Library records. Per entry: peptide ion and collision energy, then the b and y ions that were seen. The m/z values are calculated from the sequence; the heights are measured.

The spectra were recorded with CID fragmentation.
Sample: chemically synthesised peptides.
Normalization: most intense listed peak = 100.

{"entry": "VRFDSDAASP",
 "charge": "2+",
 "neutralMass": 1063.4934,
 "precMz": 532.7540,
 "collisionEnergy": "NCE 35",
 "ms2": {"203.1026": [13, "y2"], "431.7063": [3, "b8²⁺"], "460.2038": [1, "y5"], "475.2223": [64, "b9²⁺"], "720.3311": [1, "b6"], "791.3682": [3, "b7"], "862.4053": [36, "b8"], "949.4374": [100, "b9"]}}

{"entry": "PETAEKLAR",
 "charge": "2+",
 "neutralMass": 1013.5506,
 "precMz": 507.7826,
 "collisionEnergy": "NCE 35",
 "ms2": {"175.1190": [6, "y1"], "227.1026": [25, "b2"], "246.1561": [7, "y2"], "328.1503": [10, "b3"], "344.2110": [3, "y6²⁺"], "359.2401": [19, "y3"], "394.7349": [66, "y7²⁺"], "399.1874": [4, "b4"], "459.2562": [25, "y8²⁺"], "487.3351": [34, "y4"], "528.2300": [9, "b5"], "616.3777": [25, "y5"], "656.3250": [6, "b6"], "687.4148": [26, "y6"], "769.4091": [4, "b7"], "788.4625": [100, "y7"], "840.4462": [7, "b8"], "917.5051": [13, "y8"]}}

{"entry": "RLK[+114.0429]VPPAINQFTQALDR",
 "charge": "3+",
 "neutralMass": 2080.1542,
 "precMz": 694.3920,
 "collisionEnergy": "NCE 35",
 "ms2": {"270.1924": [2, "b2"], "290.1459": [21, "y2"], "301.6665": [1, "y5²⁺"], "352.1903": [2, "y6²⁺"], "354.7294": [7, "b5²⁺"], "403.2299": [23, "y3"], "425.7245": [6, "y7²⁺"], "438.7743": [25, "b7²⁺"], "474.2671": [41, "y4"], "489.7538": [5, "y8²⁺"], "495.3164": [61, "b8²⁺"], "512.3303": [7, "b3"], "546.7753": [21, "y9²⁺"], "552.3378": [58, "b9²⁺"], "602.3256": [37, "y5"], "603.3173": [31, "y10²⁺"], "611.3987": [62, "b4"], "616.3671": [100, "b10²⁺"], "638.8359": [6, "y11²⁺"], "703.3734": [79, "y6"], "708.4515": [3, "b5"], "735.8886": [43, "y13²⁺"], "740.4252": [29, "b12²⁺"], "785.4229": [7, "y14²⁺"], "804.4545": [39, "b13²⁺"], "805.5043": [12, "b6"], "839.9730": [32, "b14²⁺"], "850.4418": [80, "y7"], "876.5414": [30, "b7"], "896.5150": [73, "b15²⁺"], "906.4918": [2, "y15²⁺"], "954.0285": [15, "b16²⁺"], "978.5003": [23, "y8"], "989.6255": [36, "b8"], "1092.5432": [25, "y9"], "1103.6683": [9, "b9"], "1205.6273": [2, "y10"], "1231.7269": [1, "b10"], "1276.6644": [1, "y11"]}}

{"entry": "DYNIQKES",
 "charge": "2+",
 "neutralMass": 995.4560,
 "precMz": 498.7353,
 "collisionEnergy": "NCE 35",
 "ms2": {"235.0925": [8, "y2"], "279.0975": [15, "b2"], "359.6901": [3, "y6²⁺"], "363.1874": [17, "y3"], "381.6927": [3, "b6²⁺"], "393.1405": [22, "b3"], "441.2218": [8, "y7²⁺"], "446.2140": [100, "b7²⁺"], "491.2460": [36, "y4"], "506.2245": [12, "b4"], "604.3301": [14, "y5"], "634.2831": [15, "b5"], "718.3730": [33, "y6"], "762.3781": [10, "b6"], "891.4207": [40, "b7"]}}

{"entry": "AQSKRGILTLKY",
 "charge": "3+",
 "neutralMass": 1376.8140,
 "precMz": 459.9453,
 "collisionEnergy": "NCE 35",
 "ms2": {"182.0812": [25, "y1"], "200.1030": [14, "b2"], "286.1692": [2, "b5²⁺"], "287.1350": [3, "b3"], "310.1761": [9, "y2"], "319.1996": [1, "y5²⁺"], "371.2219": [5, "b7²⁺"], "375.7416": [1, "y6²⁺"], "404.2524": [3, "y7²⁺"], "415.2299": [3, "b4"], "423.2602": [3, "y3"], "427.7640": [9, "b8²⁺"], "478.2878": [8, "b9²⁺"], "482.3029": [5, "y8²⁺"], "524.3079": [11, "y4"], "534.8298": [38, "b10²⁺"], "546.3504": [12, "y9²⁺"], "571.3311": [5, "b5"], "589.8664": [80, "y10²⁺"], "598.8773": [100, "b11²⁺"], "628.3525": [1, "b6"], "637.3920": [10, "y5"], "653.8957": [5, "y11²⁺"], "741.4366": [5, "b7"], "750.4760": [1, "y6"], "807.4974": [1, "y7"], "854.5207": [7, "b8"], "955.5684": [1, "b9"], "1068.6523": [6, "b10"]}}

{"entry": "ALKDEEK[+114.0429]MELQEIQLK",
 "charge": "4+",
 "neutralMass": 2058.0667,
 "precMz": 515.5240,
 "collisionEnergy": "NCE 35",
 "ms2": {"157.1153": [6, "b3²⁺"], "185.1284": [9, "b2"], "251.1734": [4, "y4²⁺"], "260.1969": [8, "y2"], "279.1501": [1, "b5²⁺"], "310.1627": [1, "b7³⁺"], "313.2234": [2, "b3"], "315.6947": [3, "y5²⁺"], "343.6714": [7, "b6²⁺"], "353.8428": [3, "b8³⁺"], "379.7240": [15, "y6²⁺"], "388.2554": [17, "y3"], "396.8570": [6, "b9³⁺"], "428.2504": [10, "b4"], "434.5517": [33, "b10³⁺"], "436.2660": [14, "y7²⁺"], "458.5868": [9, "y10³⁺"], "464.7404": [28, "b7²⁺"], "477.2379": [81, "b11³⁺"], "501.3395": [64, "y4"], "520.2521": [2, "b12³⁺"], "530.2606": [8, "b8²⁺"], "544.6152": [2, "y12³⁺"], "557.2930": [17, "b5"], "566.3076": [29, "y9²⁺"], "582.9575": [3, "y13³⁺"], "594.7819": [25, "b9²⁺"], "600.6330": [5, "b14³⁺"], "625.6558": [48, "y14³⁺"], "630.3821": [100, "y5"], "638.3277": [3, "b15³⁺"], "651.3239": [76, "b10²⁺"], "663.3505": [9, "y15³⁺"], "686.3356": [12, "b6"], "687.3765": [34, "y10²⁺"], "715.3532": [29, "b11²⁺"], "751.8978": [2, "y11²⁺"], "758.4407": [13, "y6"], "779.8745": [23, "b12²⁺"], "816.4191": [2, "y12²⁺"], "836.4166": [4, "b13²⁺"], "871.5247": [3, "y7"], "873.9326": [2, "y13²⁺"], "900.4459": [3, "b14²⁺"], "928.4734": [1, "b7"]}}

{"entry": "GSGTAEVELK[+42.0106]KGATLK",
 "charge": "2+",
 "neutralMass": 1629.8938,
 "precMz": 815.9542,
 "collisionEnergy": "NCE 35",
 "ms2": {"260.1969": [4, "y2"], "303.1299": [3, "b4"], "361.2445": [12, "y3"], "374.1670": [4, "b5"], "432.2816": [7, "y4"], "450.7975": [1, "y8²⁺"], "489.3031": [48, "y5"], "503.2096": [6, "b6"], "515.3188": [1, "y9²⁺"], "564.8530": [7, "y10²⁺"], "600.3170": [3, "b12²⁺"], "602.2780": [7, "b7"], "617.3981": [51, "y6"], "629.3743": [15, "y11²⁺"], "635.8355": [1, "b13²⁺"], "664.8928": [20, "y12²⁺"], "686.3594": [7, "b14²⁺"], "715.4167": [13, "y13²⁺"], "731.3206": [9, "b8"], "742.9014": [5, "b15²⁺"], "743.9274": [23, "y14²⁺"], "787.5036": [61, "y7"], "844.4047": [8, "b9"], "900.5877": [61, "y8"], "1014.5102": [18, "b10"], "1029.6302": [100, "y9"], "1128.6987": [74, "y10"], "1142.6052": [13, "b11"], "1199.6266": [10, "b12"], "1257.7413": [30, "y11"], "1270.6637": [22, "b13"], "1328.7784": [17, "y12"], "1371.7114": [12, "b14"], "1484.7955": [15, "b15"]}}

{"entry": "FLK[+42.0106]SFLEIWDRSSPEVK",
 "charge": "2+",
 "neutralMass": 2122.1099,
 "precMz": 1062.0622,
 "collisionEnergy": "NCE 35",
 "ms2": {"431.2653": [47, "b3"], "459.2380": [7, "y8²⁺"], "472.2766": [29, "y4"], "510.7919": [4, "b8²⁺"], "518.2973": [12, "b4"], "559.3086": [8, "y5"], "603.8315": [5, "b9²⁺"], "608.8196": [4, "y10²⁺"], "646.3406": [8, "y6"], "661.3450": [5, "b10²⁺"], "665.3657": [2, "b5"], "673.3409": [13, "y11²⁺"], "729.8830": [4, "y12²⁺"], "739.3956": [4, "b11²⁺"], "778.4498": [11, "b6"], "782.9116": [6, "b12²⁺"], "802.4418": [100, "y7"], "803.4172": [15, "y13²⁺"], "826.4276": [7, "b13²⁺"], "846.9332": [9, "y14²⁺"], "874.9540": [42, "b14²⁺"], "907.4924": [26, "b7"], "917.4687": [64, "y8"], "931.9860": [64, "y15²⁺"], "939.4753": [17, "b15²⁺"], "989.0095": [33, "b16²⁺"], "1020.5764": [46, "b8"], "1103.5480": [63, "y9"], "1206.6558": [13, "b9"], "1216.6321": [38, "y10"], "1321.6827": [15, "b10"], "1345.6747": [41, "y11"], "1458.7587": [28, "y12"], "1477.7838": [15, "b11"], "1564.8158": [10, "b12"], "1605.8271": [38, "y13"], "1651.8479": [54, "b13"], "1692.8591": [31, "y14"], "1748.9006": [2, "b14"], "1862.9647": [15, "y15"], "1877.9432": [37, "b15"], "1976.0487": [8, "y16"], "1977.0116": [12, "b16"]}}

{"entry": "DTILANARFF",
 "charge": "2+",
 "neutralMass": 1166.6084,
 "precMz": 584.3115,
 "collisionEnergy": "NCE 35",
 "ms2": {"166.0863": [4, "y1"], "217.0819": [4, "b2"], "313.1547": [61, "y2"], "330.1660": [27, "b3"], "419.7321": [92, "y7²⁺"], "428.2378": [6, "b8²⁺"], "443.2500": [38, "b4"], "469.2558": [35, "y3"], "476.2742": [39, "y8²⁺"], "501.7720": [19, "b9²⁺"], "514.2871": [39, "b5"], "526.7980": [5, "y9²⁺"], "540.2929": [30, "y4"], "628.3301": [12, "b6"], "654.3358": [78, "y5"], "699.3672": [14, "b7"], "725.3729": [100, "y6"], "838.4570": [73, "y7"], "855.4683": [94, "b8"], "951.5411": [6, "y8"], "1002.5367": [27, "b9"]}}

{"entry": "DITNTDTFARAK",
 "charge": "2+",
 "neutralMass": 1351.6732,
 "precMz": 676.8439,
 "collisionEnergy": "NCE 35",
 "ms2": {"229.1183": [4, "b2"], "330.1660": [3, "b3"], "374.2510": [1, "y3"], "445.2881": [14, "y4"], "455.2431": [5, "y8²⁺"], "512.2645": [24, "y9²⁺"], "545.2566": [14, "b5"], "562.7884": [75, "y10²⁺"], "592.3566": [9, "y5"], "603.7911": [3, "b11²⁺"], "619.3304": [20, "y11²⁺"], "660.2835": [19, "b6"], "693.4042": [35, "y6"], "761.3312": [1, "b7"], "808.4312": [18, "y7"], "908.3996": [2, "b8"], "909.4789": [15, "y8"], "979.4367": [4, "b9"], "1023.5218": [9, "y9"], "1124.5695": [100, "y10"], "1135.5378": [5, "b10"], "1206.5750": [5, "b11"]}}